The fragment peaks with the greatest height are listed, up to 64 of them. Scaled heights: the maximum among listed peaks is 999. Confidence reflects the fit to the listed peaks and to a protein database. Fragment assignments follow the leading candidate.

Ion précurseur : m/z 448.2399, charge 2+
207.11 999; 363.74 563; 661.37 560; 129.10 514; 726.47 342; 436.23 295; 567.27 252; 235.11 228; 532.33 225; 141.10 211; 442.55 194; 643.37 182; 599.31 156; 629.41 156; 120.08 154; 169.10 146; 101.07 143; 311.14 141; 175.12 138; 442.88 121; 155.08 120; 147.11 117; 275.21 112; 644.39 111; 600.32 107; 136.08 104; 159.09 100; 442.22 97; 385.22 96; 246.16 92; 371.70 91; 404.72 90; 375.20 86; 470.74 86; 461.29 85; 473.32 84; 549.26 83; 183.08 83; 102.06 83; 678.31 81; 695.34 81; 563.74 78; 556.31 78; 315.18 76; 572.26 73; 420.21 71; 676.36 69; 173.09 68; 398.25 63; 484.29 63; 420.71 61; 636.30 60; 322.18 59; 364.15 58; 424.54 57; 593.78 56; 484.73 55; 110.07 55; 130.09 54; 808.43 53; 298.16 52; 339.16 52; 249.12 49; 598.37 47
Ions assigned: 147.11 (y1) | 275.21 (y2) | 461.29 (y3) | 532.33 (y4) | 661.37 (y5) | 404.72 (y6 2+) | 235.11 (b2) | 364.15 (b3) | 129.10 (y1-H2O) | 130.09 (y1-NH3) | 643.37 (y5-H2O) | 322.18 (y5-H2O 2+) | 207.11 (a2) | 102.06 (immonium E) | 120.08 (immonium F) | 159.09 (immonium W)
Leading candidate: SFEAWKK - 99%
PTMs: none; Chemical formula: C43H62N10O11; Theoretical neutral mass: 894.4600 Da; Mass error: +5.9 ppm; Share of listed intensity explained: 40%; Cleavages seen: 6 of 6; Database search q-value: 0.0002; Protein: ATP-dependent helicase/nuclease subunit A (addA, A0A8S0XXK1); Order not shown by the fragments: none

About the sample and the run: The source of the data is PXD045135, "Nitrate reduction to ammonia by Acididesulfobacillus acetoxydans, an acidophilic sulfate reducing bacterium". Origin (species): Acididesulfobacillus acetoxydans. Cells sonicated, proteins reduced, alkylated, captured by protein aggregation capture, trypsin digested, C8 cleanup; nanoLC EASY-nLC1000 C18 50 min gradient, Orbitrap Exploris 480 DDA, MaxQuant LFQ. Experimental condition: strain: DSM 29876; material: cells; medium: anoxic basal medium with glycerol and yeast extract; time: mid-exponential phase; treatment: sulfate as electron acceptor (20 mM sulfate). Peptides were produced with trypsin as the protease. Fragment spectra were generated by HCD and measured on Orbitrap Exploris 480.